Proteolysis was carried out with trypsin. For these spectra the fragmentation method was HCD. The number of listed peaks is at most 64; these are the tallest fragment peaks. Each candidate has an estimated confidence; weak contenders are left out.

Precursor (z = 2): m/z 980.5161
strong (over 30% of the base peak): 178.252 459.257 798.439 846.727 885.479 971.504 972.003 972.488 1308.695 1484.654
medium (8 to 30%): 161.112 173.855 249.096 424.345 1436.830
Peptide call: QHGSNKPNVLSPIEPNTK
Posterior probability: 90%
Mods: none | Precursor error: +0.1 ppm | Intensity explained: 57% | Backbone bonds with an ion: 5 of 17 | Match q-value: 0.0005 | Residues the ladder does not order: Q1-N5, P7-L10, P12-E14, P15-K18
Ion assignments: 459.257 = y4, 798.439 = y7, 885.479 = y8, 1308.695 = y12, 1436.830 = y13, 249.096 = b2-17, 971.504 = p-18(2+), 972.003 = p-17(2+)